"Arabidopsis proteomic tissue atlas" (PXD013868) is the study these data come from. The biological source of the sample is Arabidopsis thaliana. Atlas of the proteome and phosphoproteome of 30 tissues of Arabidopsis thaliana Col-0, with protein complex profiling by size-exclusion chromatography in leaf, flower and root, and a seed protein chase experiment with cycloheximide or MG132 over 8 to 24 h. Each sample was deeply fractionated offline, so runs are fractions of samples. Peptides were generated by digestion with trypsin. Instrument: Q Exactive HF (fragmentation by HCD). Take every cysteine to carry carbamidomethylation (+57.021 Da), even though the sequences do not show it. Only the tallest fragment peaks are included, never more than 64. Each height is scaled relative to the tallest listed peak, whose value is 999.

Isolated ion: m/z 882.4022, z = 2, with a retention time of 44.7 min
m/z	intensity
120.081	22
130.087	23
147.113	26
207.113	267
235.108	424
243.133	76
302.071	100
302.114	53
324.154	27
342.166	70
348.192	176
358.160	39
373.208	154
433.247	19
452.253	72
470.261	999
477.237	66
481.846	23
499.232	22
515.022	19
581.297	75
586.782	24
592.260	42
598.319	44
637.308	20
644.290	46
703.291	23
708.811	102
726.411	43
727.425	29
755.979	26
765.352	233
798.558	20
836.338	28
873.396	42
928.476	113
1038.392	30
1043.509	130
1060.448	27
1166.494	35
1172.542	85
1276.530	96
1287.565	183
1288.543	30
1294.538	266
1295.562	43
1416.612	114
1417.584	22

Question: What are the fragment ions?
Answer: y1 +K at 147.113, y3 +PE at 373.208, y4 +P at 470.261, y5 +Q at 598.319, y6 +K at 726.411, y8 +SD at 928.476, y9 +D at 1043.509, y10 +E at 1172.542, y10++ at 586.782, y11 +D at 1287.565, y11++ at 644.290, y12 +E at 1416.612, y12++ at 708.811, y13++ +L at 765.352, b2 +SF at 235.108, b3 +L at 348.192, b4 +E at 477.237, b5 +D at 592.260, b7 +ED at 836.338, b9 +SD at 1038.392, b10 +K at 1166.494, b11 +Q at 1294.538, y1-NH3 at 130.087, y4-H2O at 452.253, y5-NH3 at 581.297, b6-H2O at 703.291, b11-H2O at 1276.530, a2 at 207.113, precursor-H2O++ at 873.396, int. LE at 243.133, int. PPE at 324.154, int. LED at 358.160, imm. F at 120.081

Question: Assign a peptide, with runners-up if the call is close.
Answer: SFLEDEDSDKQPPEK
Assignment confidence: 99%

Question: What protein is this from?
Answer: OCRE domain-containing protein (C24_LOCUS21622, A0A5S9Y2N8), residues 13 to 27; number of other genes with the same peptide: 2.

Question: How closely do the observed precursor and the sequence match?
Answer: The m/z calculates to 882.4021, so the error is +0.1 ppm.